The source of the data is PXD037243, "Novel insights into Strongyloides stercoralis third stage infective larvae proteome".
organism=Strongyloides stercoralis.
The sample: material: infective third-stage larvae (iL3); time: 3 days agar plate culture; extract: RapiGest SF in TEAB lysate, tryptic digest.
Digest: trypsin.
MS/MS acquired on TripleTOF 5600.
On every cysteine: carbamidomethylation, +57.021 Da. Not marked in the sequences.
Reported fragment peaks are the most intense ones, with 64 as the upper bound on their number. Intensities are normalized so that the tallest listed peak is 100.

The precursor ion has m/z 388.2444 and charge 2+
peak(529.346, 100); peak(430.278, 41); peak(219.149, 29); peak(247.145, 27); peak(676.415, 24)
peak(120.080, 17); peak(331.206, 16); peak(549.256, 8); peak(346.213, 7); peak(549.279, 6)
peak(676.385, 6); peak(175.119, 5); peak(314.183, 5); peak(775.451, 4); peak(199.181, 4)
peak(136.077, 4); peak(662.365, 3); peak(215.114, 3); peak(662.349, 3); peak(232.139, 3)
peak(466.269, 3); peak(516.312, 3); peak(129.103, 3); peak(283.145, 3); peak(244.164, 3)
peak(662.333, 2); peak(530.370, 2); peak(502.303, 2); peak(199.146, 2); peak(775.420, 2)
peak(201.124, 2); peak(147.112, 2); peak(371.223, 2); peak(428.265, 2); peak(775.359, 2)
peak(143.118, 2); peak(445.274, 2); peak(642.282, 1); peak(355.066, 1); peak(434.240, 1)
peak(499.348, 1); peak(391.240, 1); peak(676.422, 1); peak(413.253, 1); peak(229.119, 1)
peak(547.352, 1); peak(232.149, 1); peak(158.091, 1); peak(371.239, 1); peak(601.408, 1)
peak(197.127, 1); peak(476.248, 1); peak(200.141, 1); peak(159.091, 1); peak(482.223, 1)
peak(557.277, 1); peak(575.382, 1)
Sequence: VFVVVGR - almost certain, 99%
Elemental formula: C37H62N10O8 | Monoisotopic mass: 774.4752 Da | Matched intensity: 74% | Bonds covered: 6 of 6 | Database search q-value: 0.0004 | Taxon: Strongyloides stercoralis | Observed mass: 774.474 Da
Fragment ions:
peak(529.346, 100) (y5+); peak(430.278, 41) (y4+); peak(219.149, 29) (a2+); peak(247.145, 27) (b2+); peak(676.415, 24) (y6+)
peak(120.080, 17) (Imm-F); peak(331.206, 16) (y3+); peak(549.256, 8) (unassigned); peak(346.213, 7) (b3+); peak(549.279, 6) (unassigned)
peak(676.385, 6) (unassigned); peak(175.119, 5) (y1+); peak(314.183, 5) (y3-NH3+); peak(775.451, 4) (unassigned); peak(199.181, 4) (unassigned)
peak(136.077, 4) (unassigned); peak(662.365, 3) (unassigned); peak(215.114, 3) (y2-NH3+); peak(662.349, 3) (unassigned); peak(232.139, 3) (y2+)
peak(466.269, 3) (unassigned); peak(516.312, 3) (unassigned); peak(129.103, 3) (unassigned); peak(283.145, 3) (unassigned); peak(244.164, 3) (unassigned)
peak(662.333, 2) (unassigned); peak(530.370, 2) (unassigned); peak(502.303, 2) (unassigned); peak(199.146, 2) (internal VV); peak(775.420, 2) (unassigned)
peak(201.124, 2) (unassigned); peak(147.112, 2) (unassigned); peak(371.223, 2) (unassigned); peak(428.265, 2) (unassigned); peak(775.359, 2) (unassigned)
peak(143.118, 2) (unassigned); peak(445.274, 2) (unassigned); peak(642.282, 1) (unassigned); peak(355.066, 1) (unassigned); peak(434.240, 1) (unassigned)
peak(499.348, 1) (unassigned); peak(391.240, 1) (unassigned); peak(676.422, 1) (unassigned); peak(413.253, 1) (y4-NH3+); peak(229.119, 1) (unassigned)
peak(547.352, 1) (unassigned); peak(232.149, 1) (unassigned); peak(158.091, 1) (y1-NH3+); peak(371.239, 1) (unassigned); peak(601.408, 1) (unassigned)
peak(197.127, 1) (unassigned); peak(476.248, 1) (unassigned); peak(200.141, 1) (unassigned); peak(159.091, 1) (unassigned); peak(482.223, 1) (unassigned)
peak(557.277, 1) (unassigned); peak(575.382, 1) (unassigned)